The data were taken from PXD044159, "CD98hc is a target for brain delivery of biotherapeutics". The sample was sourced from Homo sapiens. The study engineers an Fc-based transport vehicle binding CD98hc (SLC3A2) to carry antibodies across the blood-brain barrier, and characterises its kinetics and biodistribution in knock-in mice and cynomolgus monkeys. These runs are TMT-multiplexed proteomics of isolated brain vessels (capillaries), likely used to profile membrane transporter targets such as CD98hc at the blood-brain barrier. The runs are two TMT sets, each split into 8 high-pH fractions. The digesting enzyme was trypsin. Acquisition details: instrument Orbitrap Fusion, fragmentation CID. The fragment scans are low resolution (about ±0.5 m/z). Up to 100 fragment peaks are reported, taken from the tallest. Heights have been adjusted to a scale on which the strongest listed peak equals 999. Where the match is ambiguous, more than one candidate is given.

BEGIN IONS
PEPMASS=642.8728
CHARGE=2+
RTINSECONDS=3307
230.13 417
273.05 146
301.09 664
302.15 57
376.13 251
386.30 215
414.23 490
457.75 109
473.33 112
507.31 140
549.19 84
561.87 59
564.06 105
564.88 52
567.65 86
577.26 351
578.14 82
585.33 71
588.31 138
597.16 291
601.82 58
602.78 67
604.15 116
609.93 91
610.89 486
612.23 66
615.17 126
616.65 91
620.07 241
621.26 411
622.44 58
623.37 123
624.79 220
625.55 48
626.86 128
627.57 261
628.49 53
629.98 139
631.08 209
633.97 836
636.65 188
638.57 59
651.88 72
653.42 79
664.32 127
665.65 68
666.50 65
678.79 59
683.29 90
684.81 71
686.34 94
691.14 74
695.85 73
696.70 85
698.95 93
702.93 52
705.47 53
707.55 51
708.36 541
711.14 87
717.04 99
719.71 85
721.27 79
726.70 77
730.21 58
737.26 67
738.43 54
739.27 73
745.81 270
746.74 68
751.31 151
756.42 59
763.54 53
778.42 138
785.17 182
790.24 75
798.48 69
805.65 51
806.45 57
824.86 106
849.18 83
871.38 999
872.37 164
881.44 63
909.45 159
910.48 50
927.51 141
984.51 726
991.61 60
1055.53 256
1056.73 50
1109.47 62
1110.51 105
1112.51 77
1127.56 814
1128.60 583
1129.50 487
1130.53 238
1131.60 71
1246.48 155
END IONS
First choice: (tmt)-AIYSNMK(tmt), 99%
Modifications: a TMT 6/10/11-plex tag on the N-terminus and a TMT 6/10/11-plex tag on K7
Molecular formula: C52[13C]8H99N11[15N]2O15S
Theoretical neutral mass: 1283.7313 Da
Explained intensity: 39%
Backbone bonds with an ion: 6 of 6
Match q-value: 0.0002
Protein: Sarcoplasmic/endoplasmic reticulum calcium ATPase 3 (ATP2A3, Q93084)
Protein positions: 752-758
Species: Homo sapiens
Assigned peaks:
mz,ion
273.05,a1
301.09,b1
376.13,y1
386.30,a2
414.23,b2
507.31,y2
549.19,a3
577.26,b3
578.14,b3 iso1
621.26,y3
622.44,y3 iso1
633.97,precursor-H2O^2
664.32,b4
708.36,y4
778.42,b5
871.38,y5
872.37,y5 iso1
881.44,a6
909.45,b6
910.48,b6 iso1
984.51,y6